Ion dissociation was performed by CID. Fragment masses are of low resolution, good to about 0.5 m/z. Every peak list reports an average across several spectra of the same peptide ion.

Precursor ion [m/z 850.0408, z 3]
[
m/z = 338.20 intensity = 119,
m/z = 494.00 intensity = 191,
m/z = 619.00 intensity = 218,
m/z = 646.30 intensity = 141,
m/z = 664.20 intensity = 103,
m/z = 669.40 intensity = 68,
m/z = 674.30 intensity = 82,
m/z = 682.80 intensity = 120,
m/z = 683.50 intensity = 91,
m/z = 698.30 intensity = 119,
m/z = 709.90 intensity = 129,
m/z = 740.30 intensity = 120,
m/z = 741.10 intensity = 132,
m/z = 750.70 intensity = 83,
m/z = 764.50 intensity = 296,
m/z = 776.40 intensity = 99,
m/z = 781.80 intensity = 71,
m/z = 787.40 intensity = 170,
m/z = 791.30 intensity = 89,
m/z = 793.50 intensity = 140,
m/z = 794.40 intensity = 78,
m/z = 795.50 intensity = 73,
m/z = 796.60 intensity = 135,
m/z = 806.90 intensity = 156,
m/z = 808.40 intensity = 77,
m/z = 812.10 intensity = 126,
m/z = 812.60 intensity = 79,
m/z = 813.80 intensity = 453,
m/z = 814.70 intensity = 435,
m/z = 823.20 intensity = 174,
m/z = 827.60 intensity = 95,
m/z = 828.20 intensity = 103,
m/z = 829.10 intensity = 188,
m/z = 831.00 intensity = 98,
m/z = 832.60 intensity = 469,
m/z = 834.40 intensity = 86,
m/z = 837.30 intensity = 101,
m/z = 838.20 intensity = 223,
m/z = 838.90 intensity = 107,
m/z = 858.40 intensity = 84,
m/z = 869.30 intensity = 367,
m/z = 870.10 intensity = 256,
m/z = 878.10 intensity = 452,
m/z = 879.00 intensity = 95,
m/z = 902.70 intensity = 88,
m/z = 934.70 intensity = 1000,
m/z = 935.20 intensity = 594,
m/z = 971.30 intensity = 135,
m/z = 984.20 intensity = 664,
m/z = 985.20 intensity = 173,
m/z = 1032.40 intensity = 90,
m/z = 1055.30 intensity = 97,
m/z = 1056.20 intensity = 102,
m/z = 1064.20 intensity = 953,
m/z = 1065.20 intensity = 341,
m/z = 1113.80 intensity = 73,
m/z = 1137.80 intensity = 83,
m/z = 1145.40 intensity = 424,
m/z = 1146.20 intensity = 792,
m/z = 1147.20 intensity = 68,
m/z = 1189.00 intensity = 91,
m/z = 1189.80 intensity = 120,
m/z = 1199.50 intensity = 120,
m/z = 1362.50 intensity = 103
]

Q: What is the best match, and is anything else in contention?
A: NGSYC[+57.0215]VLQM[+15.9949]DQSYKPDENEVR
Match probability: 99%

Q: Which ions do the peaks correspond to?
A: 494.00 y8++ or y12+++, 619.00 y10++, 646.30 y5, 664.20 b6-NH3, 682.80 y11++, 709.90 y17+++, 740.30 y12++, 776.40 b7-H2O, 781.80 b13++, 813.80 y13++, 858.40 y7, 878.10 y14++, 934.70 y15++, 984.20 y16++, 1064.20 y17++, 1145.40 y18++, 1189.00 y19++

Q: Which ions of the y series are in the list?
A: y5, y7, y10, y11, y12, y13, y14, y15, y16, y17, y18 and y19.

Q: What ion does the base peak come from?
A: The annotation at m/z 934.70 is y15++, which stands for the last 15 residues (LQMDQSYKPDENEVR), charge 2+.